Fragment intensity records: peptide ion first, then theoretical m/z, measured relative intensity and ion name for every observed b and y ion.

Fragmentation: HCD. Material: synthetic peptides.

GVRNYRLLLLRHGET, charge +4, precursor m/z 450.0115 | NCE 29
120.066 : 25 = y1
430.248 : 5 = b7^2
443.188 : 1 = y4
452.286 : 12 = b11^3
486.791 : 7 = b8^2
497.972 : 15 = b12^3
516.979 : 33 = b13^3
543.333 : 7 = b9^2
559.994 : 100 = b14^3
599.290 : 2 = y5
599.875 : 1 = b10^2
677.925 : 5 = b11^2
712.374 : 1 = y6

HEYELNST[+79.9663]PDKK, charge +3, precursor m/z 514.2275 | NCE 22
147.113 : 22 = y1
244.147 : 28 = y4^2
267.109 : 21 = b2
275.208 : 100 = y2
280.111 : 5 = b4^2
336.653 : 10 = b5^2
378.170 : 29 = y6^2
393.674 : 13 = b6^2
430.172 : 10 = b3
435.192 : 25 = y7^2
437.190 : 9 = b7^2
487.287 : 53 = y4
491.734 : 26 = y8^2
559.215 : 92 = b4
633.737 : 15 = b10^2
637.787 : 30 = y10^2
668.302 : 10 = y5
672.299 : 63 = b5
702.308 : 16 = y11^2
755.333 : 30 = y6
786.342 : 39 = b6
869.376 : 24 = y7
873.374 : 15 = b7
1054.388 : 9 = b8

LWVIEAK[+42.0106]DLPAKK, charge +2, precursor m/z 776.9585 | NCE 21
147.113 : 51 = y1
300.171 : 95 = b2
399.239 : 80 = b3
443.298 : 94 = y4
556.382 : 48 = y5
627.377 : 100 = y11^2
720.417 : 31 = y12^2
841.514 : 24 = y7
882.508 : 28 = b7
912.551 : 51 = y8
997.535 : 68 = b8
1041.594 : 92 = y9
1110.619 : 92 = b9
1154.678 : 85 = y10
1253.746 : 87 = y11

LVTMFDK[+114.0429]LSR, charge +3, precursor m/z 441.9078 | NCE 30
175.119 : 9 = y1
213.160 : 23 = b2
262.151 : 26 = y2
309.190 : 3 = y4^2
314.207 : 4 = b3
366.704 : 2 = y5^2
375.235 : 27 = y3
440.238 : 21 = y6^2
445.248 : 2 = b4
505.758 : 11 = y7^2
556.282 : 8 = y8^2
617.373 : 21 = y4
732.400 : 39 = y5
879.468 : 100 = y6
1010.509 : 15 = y7
1111.556 : 3 = y8

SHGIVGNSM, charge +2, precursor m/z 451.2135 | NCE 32
150.058 : 100 = y1
225.098 : 81 = b2
237.090 : 56 = y2
276.150 : 1 = b6^2
282.120 : 93 = b3
333.172 : 3 = b7^2
376.688 : 3 = b8^2
395.204 : 85 = b4
494.272 : 57 = b5
551.294 : 34 = b6
620.307 : 9 = y6
665.337 : 40 = b7
752.369 : 12 = b8

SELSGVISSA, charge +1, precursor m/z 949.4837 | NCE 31
177.087 : 14 = y2
217.082 : 57 = b2
264.119 : 14 = y3
330.166 : 61 = b3
377.203 : 9 = y4
417.198 : 21 = b4
474.219 : 58 = b5
533.293 : 1 = y6
573.288 : 100 = b6
620.325 : 2 = y7
686.372 : 14 = b7
733.409 : 1 = y8
773.404 : 3 = b8

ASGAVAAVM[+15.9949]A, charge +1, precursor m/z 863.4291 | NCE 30
216.098 : 9 = b3
237.090 : 92 = y2
287.135 : 42 = b4
336.159 : 53 = y3
386.203 : 60 = b5
407.196 : 19 = y4
457.241 : 87 = b6
478.233 : 26 = y5
528.278 : 100 = b7
627.346 : 37 = b8
774.381 : 9 = b9

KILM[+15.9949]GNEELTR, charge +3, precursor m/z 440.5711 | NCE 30
175.119 : 26 = y1
195.129 : 4 = y3^2
242.186 : 6 = b2
251.657 : 7 = b4^2
276.167 : 66 = y2
355.270 : 20 = b3
389.251 : 100 = y3
401.710 : 4 = b7^2
502.306 : 12 = b4
518.293 : 50 = y4
559.327 : 5 = b5
647.336 : 24 = y5
673.370 : 8 = b6
761.379 : 1 = y6
802.413 : 11 = b7
818.400 : 5 = y7
931.455 : 4 = b8